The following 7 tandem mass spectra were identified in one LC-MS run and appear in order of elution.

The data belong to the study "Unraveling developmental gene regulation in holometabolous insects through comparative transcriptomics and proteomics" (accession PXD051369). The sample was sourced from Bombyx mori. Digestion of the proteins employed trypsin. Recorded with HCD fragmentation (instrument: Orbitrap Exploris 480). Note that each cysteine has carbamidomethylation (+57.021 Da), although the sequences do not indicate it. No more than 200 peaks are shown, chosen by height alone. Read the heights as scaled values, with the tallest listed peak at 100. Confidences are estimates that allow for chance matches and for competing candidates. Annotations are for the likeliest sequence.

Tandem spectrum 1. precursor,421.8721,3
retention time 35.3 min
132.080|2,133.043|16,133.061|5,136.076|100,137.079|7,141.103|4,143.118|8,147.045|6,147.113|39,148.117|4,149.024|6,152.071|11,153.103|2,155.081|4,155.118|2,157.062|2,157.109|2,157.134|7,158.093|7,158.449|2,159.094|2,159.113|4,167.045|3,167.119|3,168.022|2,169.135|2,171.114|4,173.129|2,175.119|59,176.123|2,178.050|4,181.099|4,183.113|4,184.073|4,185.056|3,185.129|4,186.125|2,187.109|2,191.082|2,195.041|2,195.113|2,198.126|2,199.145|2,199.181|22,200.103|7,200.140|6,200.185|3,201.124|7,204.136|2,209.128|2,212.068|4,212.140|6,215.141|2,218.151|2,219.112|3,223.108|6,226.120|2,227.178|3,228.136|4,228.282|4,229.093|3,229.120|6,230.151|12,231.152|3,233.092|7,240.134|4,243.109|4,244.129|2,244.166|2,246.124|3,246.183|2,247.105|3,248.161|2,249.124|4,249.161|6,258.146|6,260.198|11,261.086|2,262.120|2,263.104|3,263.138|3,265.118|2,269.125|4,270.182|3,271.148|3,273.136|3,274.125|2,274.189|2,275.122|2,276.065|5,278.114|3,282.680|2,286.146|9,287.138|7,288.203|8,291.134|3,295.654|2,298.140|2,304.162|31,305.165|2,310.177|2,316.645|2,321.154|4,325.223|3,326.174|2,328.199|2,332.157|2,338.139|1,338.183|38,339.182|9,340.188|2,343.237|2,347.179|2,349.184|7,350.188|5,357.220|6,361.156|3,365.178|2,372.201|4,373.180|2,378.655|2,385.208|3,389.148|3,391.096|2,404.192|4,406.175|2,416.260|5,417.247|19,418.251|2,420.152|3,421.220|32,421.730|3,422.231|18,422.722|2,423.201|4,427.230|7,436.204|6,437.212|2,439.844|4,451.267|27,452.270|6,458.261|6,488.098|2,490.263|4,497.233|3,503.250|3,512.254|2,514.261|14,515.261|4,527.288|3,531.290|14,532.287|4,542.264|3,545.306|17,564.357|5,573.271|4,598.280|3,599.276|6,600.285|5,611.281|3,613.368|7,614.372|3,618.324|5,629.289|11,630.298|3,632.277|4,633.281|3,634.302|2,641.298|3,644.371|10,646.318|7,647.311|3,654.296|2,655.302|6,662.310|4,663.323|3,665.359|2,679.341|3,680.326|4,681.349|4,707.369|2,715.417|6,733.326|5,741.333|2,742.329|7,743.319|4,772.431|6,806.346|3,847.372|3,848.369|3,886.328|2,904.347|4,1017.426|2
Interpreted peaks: 175.12 y1, 304.16 y2, 417.25 y3, 209.13 y3++, 531.29 y4, 646.32 y5, 806.35 y6, 230.15 b2, 343.24 b3, 458.26 b4, 733.33 b6, 847.37 b7, 157.11 y1-H2O, 158.09 y1-NH3, 287.14 y2-NH3, 514.26 y4-NH3, 629.29 y5-NH3, 904.35 y7-NH3, 1017.43 y8-NH3, 573.27 y9-NH3++, 212.14 b2-H2O, 325.22 b3-H2O, 389.15 int(LDC), 391.10 int(DCD), 133.04 imm(C(cam)), 159.09 y1-NH3 M+1, 176.12 y1 M+1, 231.15 b2 M+1, 305.17 y2 M+1, 418.25 y3 M+1, 515.26 y4-NH3 M+1, 848.37 b7 M+1
Candidate peptides:
* TKLDCDNLER [very high]
Calculated monoisotopic mass: 1262.5925 Da
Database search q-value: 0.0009

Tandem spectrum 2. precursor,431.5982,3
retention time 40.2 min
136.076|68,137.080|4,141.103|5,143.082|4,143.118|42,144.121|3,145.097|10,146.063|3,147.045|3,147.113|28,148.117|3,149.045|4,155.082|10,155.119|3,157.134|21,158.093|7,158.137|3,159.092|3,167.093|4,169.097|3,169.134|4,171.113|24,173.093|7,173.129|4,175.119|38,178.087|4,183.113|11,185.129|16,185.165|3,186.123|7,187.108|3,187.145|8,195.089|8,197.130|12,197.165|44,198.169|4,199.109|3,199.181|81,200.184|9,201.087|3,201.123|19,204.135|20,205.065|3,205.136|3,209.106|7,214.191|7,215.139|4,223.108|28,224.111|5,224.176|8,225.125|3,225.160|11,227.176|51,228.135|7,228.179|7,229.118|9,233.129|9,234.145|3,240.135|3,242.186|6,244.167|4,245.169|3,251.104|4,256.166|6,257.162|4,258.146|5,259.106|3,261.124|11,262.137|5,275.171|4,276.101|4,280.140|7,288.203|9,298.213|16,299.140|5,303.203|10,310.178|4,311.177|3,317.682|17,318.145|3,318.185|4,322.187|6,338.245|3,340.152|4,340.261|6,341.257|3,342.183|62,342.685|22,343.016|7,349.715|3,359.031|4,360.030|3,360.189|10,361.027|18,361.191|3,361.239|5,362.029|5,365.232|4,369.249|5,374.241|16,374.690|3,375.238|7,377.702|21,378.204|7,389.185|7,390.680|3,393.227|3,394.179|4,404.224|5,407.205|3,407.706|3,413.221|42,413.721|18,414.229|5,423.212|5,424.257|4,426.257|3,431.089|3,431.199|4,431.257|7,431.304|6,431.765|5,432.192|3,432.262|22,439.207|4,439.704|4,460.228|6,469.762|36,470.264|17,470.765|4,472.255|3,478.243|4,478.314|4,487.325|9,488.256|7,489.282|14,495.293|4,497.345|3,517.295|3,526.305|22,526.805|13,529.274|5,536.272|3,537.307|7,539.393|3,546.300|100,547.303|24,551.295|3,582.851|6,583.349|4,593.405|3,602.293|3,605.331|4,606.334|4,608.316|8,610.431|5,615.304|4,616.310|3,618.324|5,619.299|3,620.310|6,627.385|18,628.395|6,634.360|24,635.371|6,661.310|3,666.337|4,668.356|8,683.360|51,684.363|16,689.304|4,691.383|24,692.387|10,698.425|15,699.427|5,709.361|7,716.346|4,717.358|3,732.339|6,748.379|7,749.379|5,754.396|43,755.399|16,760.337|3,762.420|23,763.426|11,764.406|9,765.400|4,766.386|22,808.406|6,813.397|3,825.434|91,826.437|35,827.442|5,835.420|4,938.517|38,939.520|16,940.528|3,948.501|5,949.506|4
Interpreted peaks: 175.12 y1, 288.20 y2, 375.24 y3, 489.28 y4, 546.30 y5, 683.36 y6, 342.18 y6++, 754.40 y7, 377.70 y7++, 825.43 y8, 413.22 y8++, 938.52 y9, 469.76 y9++, 526.31 y10++, 582.85 y11++, 242.19 b2, 539.39 b5, 610.43 b6, 158.09 y1-NH3, 472.26 y4-NH3, 529.27 y5-NH3, 666.34 y6-NH3, 808.41 y8-NH3, 517.30 y10-H2O++, 224.18 b2-H2O, 225.16 b2-NH3, 338.25 b3-NH3, 169.13 b3-H2O++, 593.41 b6-NH3, 214.19 a2, 143.08 int(AA), 157.13 int(IA-CO), 167.09 int(HG-CO), 173.13 int(SL-CO), 183.11 int(SL-H2O), 185.13 int(IA), 195.09 int(HG), 199.18 int(II-CO), 201.12 int(SL), 209.11 int(AH), 227.18 int(II), 256.17 int(IAA), 259.11 int(GNS), 280.14 int(AAH), 298.21 int(IIA), 340.26 int(III), 369.25 int(IIAA), 393.23 int(IAAH), 158.14 int(IA-CO) M+1, 200.18 int(II-CO) M+1, 228.18 int(II) M+1, 342.69 y6++ M+1, 378.20 y7++ M+1, 413.72 y8++ M+1, 470.26 y9++ M+1, 470.77 y9++ M+2, 526.81 y10++ M+1, 547.30 y5 M+1, 583.35 y11++ M+1, 684.36 y6 M+1, 755.40 y7 M+1, 826.44 y8 M+1, 827.44 y8 M+2, 939.52 y9 M+1, 940.53 y9 M+2
Candidate peptides:
* KIIIAAHGNSLR [very high]
Calculated monoisotopic mass: 1291.7725 Da
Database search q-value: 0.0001

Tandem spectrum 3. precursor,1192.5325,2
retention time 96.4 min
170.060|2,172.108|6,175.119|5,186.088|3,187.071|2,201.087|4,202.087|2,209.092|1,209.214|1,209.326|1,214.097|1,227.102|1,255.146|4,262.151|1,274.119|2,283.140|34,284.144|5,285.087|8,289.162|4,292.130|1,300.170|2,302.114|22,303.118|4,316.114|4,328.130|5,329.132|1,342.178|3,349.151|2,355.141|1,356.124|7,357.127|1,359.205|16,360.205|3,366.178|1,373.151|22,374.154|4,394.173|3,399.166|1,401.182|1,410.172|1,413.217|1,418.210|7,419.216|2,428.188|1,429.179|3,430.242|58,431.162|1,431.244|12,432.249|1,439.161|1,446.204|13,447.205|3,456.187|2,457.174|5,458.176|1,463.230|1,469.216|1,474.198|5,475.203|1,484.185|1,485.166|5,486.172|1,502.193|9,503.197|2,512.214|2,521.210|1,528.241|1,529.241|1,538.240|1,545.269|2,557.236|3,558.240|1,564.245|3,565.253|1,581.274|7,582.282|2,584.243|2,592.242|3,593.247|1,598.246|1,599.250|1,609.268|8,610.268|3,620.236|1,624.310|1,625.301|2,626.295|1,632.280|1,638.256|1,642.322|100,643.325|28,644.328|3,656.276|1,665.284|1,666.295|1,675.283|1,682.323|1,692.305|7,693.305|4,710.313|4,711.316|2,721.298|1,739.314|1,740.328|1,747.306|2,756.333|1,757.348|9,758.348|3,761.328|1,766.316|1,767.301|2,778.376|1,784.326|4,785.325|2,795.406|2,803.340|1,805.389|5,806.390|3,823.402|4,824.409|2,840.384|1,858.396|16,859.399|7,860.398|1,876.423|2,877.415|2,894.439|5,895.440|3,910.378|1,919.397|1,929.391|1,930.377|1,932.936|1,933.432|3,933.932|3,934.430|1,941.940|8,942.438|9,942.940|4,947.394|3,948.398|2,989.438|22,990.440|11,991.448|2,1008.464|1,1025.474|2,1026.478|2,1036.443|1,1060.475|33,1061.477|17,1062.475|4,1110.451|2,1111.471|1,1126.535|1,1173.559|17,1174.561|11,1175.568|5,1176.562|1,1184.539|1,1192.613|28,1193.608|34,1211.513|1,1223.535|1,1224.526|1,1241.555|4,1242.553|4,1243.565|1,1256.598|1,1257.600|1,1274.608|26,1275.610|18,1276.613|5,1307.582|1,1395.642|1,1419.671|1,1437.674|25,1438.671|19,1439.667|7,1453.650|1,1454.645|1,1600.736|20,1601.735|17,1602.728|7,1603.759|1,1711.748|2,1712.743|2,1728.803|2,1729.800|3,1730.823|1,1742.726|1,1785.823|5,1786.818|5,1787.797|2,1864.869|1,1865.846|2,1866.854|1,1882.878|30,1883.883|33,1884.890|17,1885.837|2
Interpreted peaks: 175.12 y1, 262.15 y2, 359.21 y3, 430.24 y4, 545.27 y5, 642.32 y6, 757.35 y7, 858.40 y8, 989.44 y9, 1060.48 y10, 1173.56 y11, 1274.61 y12, 1437.67 y13, 1600.74 y14, 1728.80 y15, 1785.82 y16, 1882.88 y17, 941.94 y17++, 302.11 b2, 373.15 b3, 502.19 b4, 599.25 b5, 784.33 b7, 947.39 b8, 1110.45 b9, 1211.51 b10, 1742.73 b15, 342.18 y3-NH3, 413.22 y4-NH3, 528.24 y5-NH3, 624.31 y6-H2O, 625.30 y6-NH3, 740.33 y7-NH3, 840.38 y8-H2O, 1256.60 y12-H2O, 1419.67 y13-H2O, 1864.87 y17-H2O, 1865.85 y17-NH3, 932.94 y17-H2O++, 933.43 y17-NH3++, 355.14 b3-H2O, 484.19 b4-H2O, 638.26 b6-H2O, 766.32 b7-H2O, 767.30 b7-NH3, 274.12 a2, 474.20 a4, 756.33 a7, 919.40 a8, 186.09 int(GQ), 187.07 int(DA), 201.09 int(AE), 209.09 int(EP-H2O), 227.10 int(EP), 283.14 int(PGQ), 292.13 int(QY), 316.11 int(DAE), 349.15 int(GQY), 446.20 int(PGQY), 512.21 int(GQYY), 609.27 int(PGQYY), 710.31 int(PGQYYT), 284.14 int(PGQ) M+1, 303.12 b2 M+1, 360.21 y3 M+1, 374.15 b3 M+1, 431.24 y4 M+1, 432.25 y4 M+2, 447.21 int(PGQY) M+1, 475.20 a4 M+1, 503.20 b4 M+1, 610.27 int(PGQYY) M+1, 643.33 y6 M+1, 644.33 y6 M+2, 711.32 int(PGQYYT) M+1, 758.35 y7 M+1, 785.33 b7 M+1, 859.40 y8 M+1, 860.40 y8 M+2, 933.93 y17-NH3++ M+1, 934.43 y17-NH3++ M+2, 942.44 y17++ M+1, 942.94 y17++ M+2, 948.40 b8 M+1, 990.44 y9 M+1, 991.45 y9 M+2, 1061.48 y10 M+1, 1062.48 y10 M+2, 1174.56 y11 M+1, 1175.57 y11 M+2, 1176.56 y11 M+3, 1257.60 y12-H2O M+1, 1275.61 y12 M+1, 1276.61 y12 M+2, 1438.67 y13 M+1, 1439.67 y13 M+2, 1601.74 y14 M+1, 1602.73 y14 M+2, 1729.80 y15 M+1, 1786.82 y16 M+1, 1866.85 y17-NH3 M+1, 1883.88 y17 M+1, 1884.89 y17 M+2
Candidate peptides:
* WDAEPGQYYTLAMTDPDAPSR [very high]
Calculated monoisotopic mass: 2383.0427 Da
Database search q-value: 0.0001

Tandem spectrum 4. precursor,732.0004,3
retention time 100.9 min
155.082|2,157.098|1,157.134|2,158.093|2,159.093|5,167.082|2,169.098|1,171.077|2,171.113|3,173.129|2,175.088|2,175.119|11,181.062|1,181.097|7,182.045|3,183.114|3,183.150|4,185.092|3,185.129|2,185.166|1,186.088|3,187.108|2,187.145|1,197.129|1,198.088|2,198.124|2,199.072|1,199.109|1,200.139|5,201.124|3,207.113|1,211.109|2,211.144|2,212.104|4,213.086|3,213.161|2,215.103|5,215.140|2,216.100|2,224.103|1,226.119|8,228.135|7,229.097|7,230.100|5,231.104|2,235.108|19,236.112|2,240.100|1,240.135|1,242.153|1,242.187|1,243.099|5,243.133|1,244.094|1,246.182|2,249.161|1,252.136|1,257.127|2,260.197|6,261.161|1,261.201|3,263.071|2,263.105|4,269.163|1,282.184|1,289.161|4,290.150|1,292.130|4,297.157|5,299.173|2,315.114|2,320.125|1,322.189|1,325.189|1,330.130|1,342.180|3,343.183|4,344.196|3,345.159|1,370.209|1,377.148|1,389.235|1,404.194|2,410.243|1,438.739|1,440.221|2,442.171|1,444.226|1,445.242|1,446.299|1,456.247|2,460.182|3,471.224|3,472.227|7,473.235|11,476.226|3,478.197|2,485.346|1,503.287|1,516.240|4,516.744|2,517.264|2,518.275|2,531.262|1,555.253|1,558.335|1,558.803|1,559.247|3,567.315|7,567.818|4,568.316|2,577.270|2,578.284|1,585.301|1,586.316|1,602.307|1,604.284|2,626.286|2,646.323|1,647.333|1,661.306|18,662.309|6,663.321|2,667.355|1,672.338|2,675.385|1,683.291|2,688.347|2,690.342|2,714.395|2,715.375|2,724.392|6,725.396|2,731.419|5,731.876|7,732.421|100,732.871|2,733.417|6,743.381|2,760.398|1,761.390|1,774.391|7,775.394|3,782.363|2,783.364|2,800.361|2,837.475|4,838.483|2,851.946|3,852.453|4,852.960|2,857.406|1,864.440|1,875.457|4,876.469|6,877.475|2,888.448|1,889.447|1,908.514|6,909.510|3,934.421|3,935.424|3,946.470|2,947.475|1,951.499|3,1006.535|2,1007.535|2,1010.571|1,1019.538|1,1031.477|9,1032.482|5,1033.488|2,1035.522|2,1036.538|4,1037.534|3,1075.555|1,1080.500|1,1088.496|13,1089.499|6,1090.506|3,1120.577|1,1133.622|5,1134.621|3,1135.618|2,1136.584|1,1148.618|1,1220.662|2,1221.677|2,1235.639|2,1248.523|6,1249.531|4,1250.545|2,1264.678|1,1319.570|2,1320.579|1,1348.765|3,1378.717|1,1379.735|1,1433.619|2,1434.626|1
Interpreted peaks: 175.12 y1, 290.15 y2, 476.23 y3, 604.28 y4, 661.31 y5, 774.39 y6, 934.42 y7, 1031.48 y8, 516.24 y8++, 1088.50 y9, 1248.52 y10, 1319.57 y11, 1433.62 y12, 263.11 b2, 320.13 b3, 377.15 b4, 478.20 b5, 577.27 b6, 690.34 b7, 761.39 b8, 946.47 b10, 158.09 y1-NH3, 800.36 y14-H2O++, 460.18 b5-H2O, 559.25 b6-H2O, 672.34 b7-H2O, 743.38 b8-H2O, 857.41 b9-H2O, 235.11 a2, 292.13 a3, 198.09 int(GGT-H2O), 216.10 int(GGT), 257.13 int(ANA), 299.17 int(LAN), 315.11 int(CGP), 370.21 int(LANA), 159.09 imm(W), 236.11 a2 M+1, 516.74 y8++ M+1, 662.31 y5 M+1, 775.39 y6 M+1, 935.42 y7 M+1, 947.48 b10 M+1, 1032.48 y8 M+1, 1033.49 y8 M+2, 1089.50 y9 M+1, 1090.51 y9 M+2, 1249.53 y10 M+1, 1250.55 y10 M+2, 1320.58 y11 M+1, 1434.63 y12 M+1
Candidate peptides:
* DFGGTVLANACGPCIGQWDR [very high]
Calculated monoisotopic mass: 2192.9732 Da
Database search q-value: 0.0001

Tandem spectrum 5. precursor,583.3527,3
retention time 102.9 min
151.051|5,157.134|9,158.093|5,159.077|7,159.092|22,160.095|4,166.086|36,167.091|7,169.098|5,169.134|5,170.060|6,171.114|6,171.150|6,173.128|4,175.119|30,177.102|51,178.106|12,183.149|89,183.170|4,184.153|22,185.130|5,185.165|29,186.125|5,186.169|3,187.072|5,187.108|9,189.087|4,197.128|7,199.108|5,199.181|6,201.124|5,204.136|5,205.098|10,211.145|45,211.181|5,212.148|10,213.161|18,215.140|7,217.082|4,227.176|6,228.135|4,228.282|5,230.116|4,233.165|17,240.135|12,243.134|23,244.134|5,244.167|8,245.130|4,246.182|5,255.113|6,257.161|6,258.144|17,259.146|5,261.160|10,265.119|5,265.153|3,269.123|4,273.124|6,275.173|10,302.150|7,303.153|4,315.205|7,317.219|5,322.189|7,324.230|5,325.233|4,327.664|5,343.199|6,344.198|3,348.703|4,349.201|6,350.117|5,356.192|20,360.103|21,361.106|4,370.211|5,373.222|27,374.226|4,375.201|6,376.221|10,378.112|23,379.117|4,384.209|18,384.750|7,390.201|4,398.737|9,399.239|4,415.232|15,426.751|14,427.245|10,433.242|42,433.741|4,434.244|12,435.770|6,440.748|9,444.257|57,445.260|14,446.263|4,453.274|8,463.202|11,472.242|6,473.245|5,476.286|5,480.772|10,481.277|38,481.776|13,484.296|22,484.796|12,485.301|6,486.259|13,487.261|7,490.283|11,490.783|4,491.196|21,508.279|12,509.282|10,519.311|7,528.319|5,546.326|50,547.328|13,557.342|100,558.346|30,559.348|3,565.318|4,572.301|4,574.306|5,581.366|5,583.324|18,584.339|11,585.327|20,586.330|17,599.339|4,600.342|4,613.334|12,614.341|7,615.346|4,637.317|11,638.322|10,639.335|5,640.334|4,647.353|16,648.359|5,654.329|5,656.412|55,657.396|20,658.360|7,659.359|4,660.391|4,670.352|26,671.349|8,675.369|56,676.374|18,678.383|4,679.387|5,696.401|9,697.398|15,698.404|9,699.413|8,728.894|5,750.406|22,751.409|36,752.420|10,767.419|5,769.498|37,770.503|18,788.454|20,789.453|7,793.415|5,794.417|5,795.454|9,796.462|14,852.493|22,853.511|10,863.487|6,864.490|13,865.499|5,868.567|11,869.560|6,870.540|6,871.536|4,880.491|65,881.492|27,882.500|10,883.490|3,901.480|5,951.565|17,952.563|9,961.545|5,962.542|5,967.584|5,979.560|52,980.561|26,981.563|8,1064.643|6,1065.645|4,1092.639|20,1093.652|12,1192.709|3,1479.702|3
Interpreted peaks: 175.12 y1, 373.22 y3, 444.26 y4, 557.34 y5, 656.41 y6, 769.50 y7, 868.57 y8, 227.18 b2, 613.33 b5, 670.35 b6, 384.21 b7++, 880.49 b8, 440.75 b8++, 979.56 b9, 490.28 b9++, 1092.64 b10, 158.09 y1-NH3, 356.19 y3-NH3, 481.28 b4-NH3, 375.20 b7-H2O++, 961.55 b9-H2O, 199.18 a2, 852.49 a8, 951.57 a9, 1064.64 a10, 374.23 y3 M+1, 445.26 y4 M+1, 490.78 b9++ M+1, 558.35 y5 M+1, 559.35 y5 M+2, 614.34 b5 M+1, 615.35 b5 M+2, 671.35 b6 M+1, 770.50 y7 M+1, 881.49 b8 M+1, 882.50 b8 M+2, 952.56 a9 M+1, 962.54 b9-H2O M+1, 980.56 b9 M+1, 981.56 b9 M+2, 1065.65 a10 M+1, 1093.65 b10 M+1
Candidate peptides:
* LLRDDGPIVLVLAPTR [very high]
Calculated monoisotopic mass: 1747.0356 Da
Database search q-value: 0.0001
Probable second peptide in the scan: VVPPILTELGK (2+, m/z 583.36): 204.14 y2, 317.22 y3, 446.26 y4, 660.39 y6, 967.58 y9

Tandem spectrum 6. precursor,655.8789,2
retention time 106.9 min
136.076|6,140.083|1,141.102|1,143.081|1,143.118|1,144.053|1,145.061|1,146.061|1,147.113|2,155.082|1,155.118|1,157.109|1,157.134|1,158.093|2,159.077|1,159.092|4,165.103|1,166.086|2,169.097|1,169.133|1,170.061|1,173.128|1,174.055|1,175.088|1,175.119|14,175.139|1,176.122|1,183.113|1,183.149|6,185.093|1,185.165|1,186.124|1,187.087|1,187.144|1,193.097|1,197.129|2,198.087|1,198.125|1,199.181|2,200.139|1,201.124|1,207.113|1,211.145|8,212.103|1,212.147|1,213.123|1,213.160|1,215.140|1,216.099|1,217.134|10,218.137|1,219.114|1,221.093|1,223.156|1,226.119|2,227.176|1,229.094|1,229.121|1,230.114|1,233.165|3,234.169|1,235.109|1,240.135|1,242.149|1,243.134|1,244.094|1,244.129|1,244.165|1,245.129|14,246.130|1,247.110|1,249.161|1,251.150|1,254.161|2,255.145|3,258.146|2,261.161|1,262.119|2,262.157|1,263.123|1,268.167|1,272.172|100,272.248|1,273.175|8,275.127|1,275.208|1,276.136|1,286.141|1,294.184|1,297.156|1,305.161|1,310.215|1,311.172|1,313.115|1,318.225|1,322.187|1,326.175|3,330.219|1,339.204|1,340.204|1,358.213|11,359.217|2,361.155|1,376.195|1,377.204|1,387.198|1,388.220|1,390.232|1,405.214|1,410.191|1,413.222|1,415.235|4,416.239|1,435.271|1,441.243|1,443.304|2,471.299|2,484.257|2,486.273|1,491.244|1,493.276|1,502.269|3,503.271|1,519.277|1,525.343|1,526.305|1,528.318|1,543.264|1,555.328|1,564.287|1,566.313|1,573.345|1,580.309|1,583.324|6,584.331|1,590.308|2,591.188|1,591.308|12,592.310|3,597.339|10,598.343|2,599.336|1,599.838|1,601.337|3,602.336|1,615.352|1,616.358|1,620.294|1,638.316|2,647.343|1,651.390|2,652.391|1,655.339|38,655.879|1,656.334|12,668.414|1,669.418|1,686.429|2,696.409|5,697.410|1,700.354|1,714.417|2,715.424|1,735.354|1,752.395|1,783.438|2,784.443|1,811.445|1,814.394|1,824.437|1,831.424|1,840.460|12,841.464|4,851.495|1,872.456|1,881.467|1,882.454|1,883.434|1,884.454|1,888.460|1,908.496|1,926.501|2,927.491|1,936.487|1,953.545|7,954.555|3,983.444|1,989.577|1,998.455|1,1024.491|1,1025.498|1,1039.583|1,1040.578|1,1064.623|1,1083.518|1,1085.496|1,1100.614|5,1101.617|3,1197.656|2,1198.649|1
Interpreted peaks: 175.12 y1, 272.17 y2, 387.20 y3, 597.34 y5, 696.41 y6, 783.44 y7, 840.46 y8, 953.55 y9, 1100.61 y10, 1197.66 y11, 599.34 y11++, 211.15 b2, 358.21 b3, 471.30 b4, 528.32 b5, 615.35 b6, 714.42 b7, 1039.58 b10, 157.11 y1-H2O, 158.09 y1-NH3, 254.16 y2-H2O, 255.15 y2-NH3, 580.31 y5-NH3, 340.20 b3-H2O, 183.15 a2, 330.22 a3, 443.30 a4, 686.43 a7, 655.88 parent++, 145.06 int(GS), 169.13 int(VP-CO), 197.13 int(VP), 201.12 int(ID-CO), 217.13 int(PF-CO), 226.12 int(GSV-H2O), 229.12 int(ID), 233.17 int(FL-CO), 240.14 int(LGS-H2O), 244.13 int(GSV), 245.13 int(PF), 258.15 int(LGS), 261.16 int(FL), 310.22 int(VPI), 326.18 int(PID), 405.21 int(FLGS), 415.24 int(PFLG), 502.27 int(PFLGS), 601.34 int(PFLGSV), 176.12 y1 M+1, 212.15 b2 M+1, 218.14 int(PF-CO) M+1, 234.17 int(FL-CO) M+1, 246.13 int(PF) M+1, 273.18 y2 M+1, 359.22 b3 M+1, 416.24 int(PFLG) M+1, 503.27 int(PFLGS) M+1, 598.34 y5 M+1, 599.84 y11++ M+1, 602.34 int(PFLGSV) M+1, 616.36 b6 M+1, 697.41 y6 M+1, 715.42 b7 M+1, 784.44 y7 M+1, 841.46 y8 M+1, 954.56 y9 M+1, 1040.58 b10 M+1, 1101.62 y10 M+1
Candidate peptides:
* IPFLGSVPIDPR [very high]
Calculated monoisotopic mass: 1309.7394 Da
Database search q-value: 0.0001

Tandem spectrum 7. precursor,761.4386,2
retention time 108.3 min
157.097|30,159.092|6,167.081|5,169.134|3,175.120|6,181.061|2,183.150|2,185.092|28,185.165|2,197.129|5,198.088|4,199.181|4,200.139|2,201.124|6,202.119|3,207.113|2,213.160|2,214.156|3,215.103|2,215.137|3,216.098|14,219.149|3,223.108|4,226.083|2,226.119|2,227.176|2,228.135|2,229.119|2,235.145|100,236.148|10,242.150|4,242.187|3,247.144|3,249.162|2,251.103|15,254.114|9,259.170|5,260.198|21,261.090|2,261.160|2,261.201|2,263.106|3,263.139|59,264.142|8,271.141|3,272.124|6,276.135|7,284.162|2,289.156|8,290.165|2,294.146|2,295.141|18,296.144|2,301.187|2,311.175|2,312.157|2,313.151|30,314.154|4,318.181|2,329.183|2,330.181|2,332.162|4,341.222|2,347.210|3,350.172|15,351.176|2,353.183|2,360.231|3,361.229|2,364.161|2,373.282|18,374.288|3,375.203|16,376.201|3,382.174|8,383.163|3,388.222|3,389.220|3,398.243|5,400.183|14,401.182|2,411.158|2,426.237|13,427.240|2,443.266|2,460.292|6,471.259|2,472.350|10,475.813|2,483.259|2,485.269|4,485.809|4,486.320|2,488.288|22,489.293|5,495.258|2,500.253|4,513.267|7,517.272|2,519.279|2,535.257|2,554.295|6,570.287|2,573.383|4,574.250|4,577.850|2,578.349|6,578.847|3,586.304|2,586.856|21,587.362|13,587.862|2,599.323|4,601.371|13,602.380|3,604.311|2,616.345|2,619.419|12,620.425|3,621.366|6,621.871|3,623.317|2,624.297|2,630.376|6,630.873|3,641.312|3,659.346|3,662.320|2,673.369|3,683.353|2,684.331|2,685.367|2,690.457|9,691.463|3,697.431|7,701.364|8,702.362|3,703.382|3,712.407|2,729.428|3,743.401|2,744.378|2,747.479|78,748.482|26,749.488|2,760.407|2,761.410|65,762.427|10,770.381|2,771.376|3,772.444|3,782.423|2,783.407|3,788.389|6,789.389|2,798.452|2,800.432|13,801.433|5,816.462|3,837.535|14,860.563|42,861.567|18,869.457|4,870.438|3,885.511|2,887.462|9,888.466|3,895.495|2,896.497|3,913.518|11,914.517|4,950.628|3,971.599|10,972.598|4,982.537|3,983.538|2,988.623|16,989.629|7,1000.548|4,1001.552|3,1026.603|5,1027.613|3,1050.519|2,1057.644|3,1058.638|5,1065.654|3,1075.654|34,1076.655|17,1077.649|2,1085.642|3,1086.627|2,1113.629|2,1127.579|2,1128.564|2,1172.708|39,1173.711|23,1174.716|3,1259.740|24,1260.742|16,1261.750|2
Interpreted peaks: 260.20 y2, 373.28 y3, 472.35 y4, 619.42 y5, 690.46 y6, 747.48 y7, 860.56 y8, 988.62 y9, 1075.65 y10, 1172.71 y11, 586.86 y11++, 1259.74 y12, 630.38 y12++, 263.14 b2, 350.17 b3, 662.32 b6, 1050.52 b10, 242.19 y2-H2O, 971.60 y9-NH3, 1057.64 y10-H2O, 577.85 y11-H2O++, 578.35 y11-NH3++, 621.37 y12-H2O++, 332.16 b3-H2O, 235.15 a2, 157.10 int(SP-CO), 167.08 int(SP-H2O), 185.09 int(SP), 185.17 int(VL-CO), 198.09 int(SQ-H2O), 199.18 int(LI-CO), 213.16 int(VL), 214.16 int(QI-CO), 216.10 int(SQ), 219.15 int(FV-CO), 223.11 int(YS-CO), 227.18 int(LI), 242.15 int(QI), 247.14 int(FV), 251.10 int(YS), 254.11 int(SPS-H2O), 272.12 int(SPS), 276.14 int(GAF), 295.14 int(PSQ-H2O), 311.18 int(SQI-H2O), 313.15 int(PSQ), 318.18 int(AFV), 329.18 int(SQI), 360.23 int(FVL), 375.20 int(GAFV), 389.22 int(IGAF), 400.18 int(SPSQ), 426.24 int(PSQI), 483.26 int(PSQIG), 554.30 int(PSQIGA), 236.15 a2 M+1, 261.20 y2 M+1, 264.14 b2 M+1, 296.14 int(PSQ-H2O) M+1, 314.15 int(PSQ) M+1, 351.18 b3 M+1, 374.29 y3 M+1, 427.24 int(PSQI) M+1, 578.85 y11-NH3++ M+1, 587.36 y11++ M+1, 587.86 y11++ M+2, 620.43 y5 M+1, 621.87 y12-H2O++ M+1, 630.87 y12++ M+1, 691.46 y6 M+1, 748.48 y7 M+1, 749.49 y7 M+2, 861.57 y8 M+1, 972.60 y9-NH3 M+1, 989.63 y9 M+1, 1076.66 y10 M+1, 1077.65 y10 M+2, 1173.71 y11 M+1, 1174.72 y11 M+2, 1260.74 y12 M+1, 1261.75 y12 M+2
Candidate peptides:
* VYSPSQIGAFVLIK [very high]
Calculated monoisotopic mass: 1520.8603 Da
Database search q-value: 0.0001